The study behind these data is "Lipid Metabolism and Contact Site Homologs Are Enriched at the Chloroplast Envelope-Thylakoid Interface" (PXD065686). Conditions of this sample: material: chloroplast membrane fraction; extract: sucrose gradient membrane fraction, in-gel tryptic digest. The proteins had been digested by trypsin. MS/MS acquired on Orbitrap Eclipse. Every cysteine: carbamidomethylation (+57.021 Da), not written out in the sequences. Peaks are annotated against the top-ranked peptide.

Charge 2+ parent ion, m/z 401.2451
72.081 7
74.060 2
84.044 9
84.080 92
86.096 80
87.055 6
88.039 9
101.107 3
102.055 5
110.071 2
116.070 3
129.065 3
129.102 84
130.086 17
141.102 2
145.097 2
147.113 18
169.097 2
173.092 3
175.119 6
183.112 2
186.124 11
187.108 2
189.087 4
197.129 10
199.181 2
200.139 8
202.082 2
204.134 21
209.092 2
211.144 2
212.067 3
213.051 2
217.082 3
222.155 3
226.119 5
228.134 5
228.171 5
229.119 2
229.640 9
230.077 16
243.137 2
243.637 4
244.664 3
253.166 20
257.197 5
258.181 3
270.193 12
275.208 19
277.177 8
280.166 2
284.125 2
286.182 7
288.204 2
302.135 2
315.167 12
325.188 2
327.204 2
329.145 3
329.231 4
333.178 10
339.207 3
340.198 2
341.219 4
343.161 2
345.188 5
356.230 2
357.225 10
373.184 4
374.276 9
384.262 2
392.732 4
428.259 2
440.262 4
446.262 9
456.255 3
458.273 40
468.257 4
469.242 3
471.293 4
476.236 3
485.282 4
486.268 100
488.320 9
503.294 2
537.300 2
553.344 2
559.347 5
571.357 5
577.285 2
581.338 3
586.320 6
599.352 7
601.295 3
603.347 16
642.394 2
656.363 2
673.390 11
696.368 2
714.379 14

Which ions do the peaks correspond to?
{"84.044": "Imm-E-H2O", "84.080": "Imm-K-NH3", "86.096": "Imm-L/I", "87.055": "Imm-N", "101.107": "a1+", "102.055": "Imm-E", "129.102": "y1-H2O+", "130.086": "y1-NH3+", "147.113": "y1+", "186.124": "y2-H2O+", "187.108": "y2-NH3+", "204.134": "y2+", "226.119": "b2-NH3+", "315.167": "y3-H2O+", "333.178": "y3+", "339.207": "b3-NH3+", "341.219": "int(NIL)", "356.230": "b3+", "392.732": "p-NH3++", "446.262": "y4+", "559.347": "y5+", "656.363": "y6-NH3+", "673.390": "y6+"}

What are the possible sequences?
KNILEGK
Conf.: firm, 99%

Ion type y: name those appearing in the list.
y1, y2, y3, y4, y5 and y6.

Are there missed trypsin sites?
Yes: after K1 (1 in all).

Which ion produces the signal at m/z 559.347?
Identity of m/z 559.347: y5+ - the last 5 residues (ILEGK), charge 1+.